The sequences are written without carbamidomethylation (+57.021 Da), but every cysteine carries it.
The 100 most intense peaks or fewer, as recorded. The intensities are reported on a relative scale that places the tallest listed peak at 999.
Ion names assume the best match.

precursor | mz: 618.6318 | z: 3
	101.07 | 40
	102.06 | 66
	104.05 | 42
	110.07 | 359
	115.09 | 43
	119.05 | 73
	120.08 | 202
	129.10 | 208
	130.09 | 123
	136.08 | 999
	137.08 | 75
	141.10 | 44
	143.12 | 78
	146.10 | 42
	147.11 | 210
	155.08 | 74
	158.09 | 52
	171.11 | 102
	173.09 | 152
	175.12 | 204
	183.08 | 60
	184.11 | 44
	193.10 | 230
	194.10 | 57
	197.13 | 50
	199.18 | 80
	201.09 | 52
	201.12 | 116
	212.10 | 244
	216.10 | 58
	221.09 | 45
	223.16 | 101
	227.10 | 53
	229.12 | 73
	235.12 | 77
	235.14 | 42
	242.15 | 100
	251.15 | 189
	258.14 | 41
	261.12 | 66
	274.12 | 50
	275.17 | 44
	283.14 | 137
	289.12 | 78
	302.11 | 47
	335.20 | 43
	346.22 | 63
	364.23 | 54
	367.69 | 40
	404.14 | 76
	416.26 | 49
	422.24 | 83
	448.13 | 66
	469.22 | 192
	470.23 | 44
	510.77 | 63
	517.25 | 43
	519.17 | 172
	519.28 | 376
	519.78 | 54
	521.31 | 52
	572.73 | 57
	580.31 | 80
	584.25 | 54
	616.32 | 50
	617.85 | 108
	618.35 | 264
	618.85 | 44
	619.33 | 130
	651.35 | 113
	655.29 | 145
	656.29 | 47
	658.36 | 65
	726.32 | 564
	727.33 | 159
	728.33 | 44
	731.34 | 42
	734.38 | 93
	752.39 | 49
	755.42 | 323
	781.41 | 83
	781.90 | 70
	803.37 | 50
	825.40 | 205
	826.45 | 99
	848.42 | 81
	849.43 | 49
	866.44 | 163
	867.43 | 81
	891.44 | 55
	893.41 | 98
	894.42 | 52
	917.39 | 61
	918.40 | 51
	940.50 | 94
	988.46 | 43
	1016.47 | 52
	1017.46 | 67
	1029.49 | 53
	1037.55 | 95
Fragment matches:
y1+	175.12
y3+	469.22
y3++	235.12
y4+	584.25
y5+	655.29
y6+	726.32
y7+	825.40
y8+	988.46
b2+	251.15
b3+	364.23
b5+	580.31
b6+	651.35
b7+	752.39
b8+	866.44
b9+	1029.49
y1-NH3+	158.09
b3-H2O+	346.22
b7-H2O+	734.38
b7-H2O++	367.69
b8-H2O+	848.42
a2+	223.16
VAA internal	242.15
immonium E	102.06
immonium M	104.05
immonium H	110.07
immonium Y	136.08
immonium Y 13C	137.08
y3+ 13C	470.23
y5+ 13C	656.29
y6+ 13C	727.33
y6+ 13C2	728.33
b8-H2O+ 13C	849.43
b8+ 13C	867.43
Best hit: HLISEATNYVAADYMR
ID confidence: 0.99
Mods: none; Calculated monoisotopic mass: 1852.8778 Da; Explained intensity: 43%; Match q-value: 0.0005; Order not fixed by the main ion series: H1-L2, S4-E5, Y14-M15

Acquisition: Digestion enzyme: trypsin. MS/MS on Q Exactive HF, fragmentation by HCD.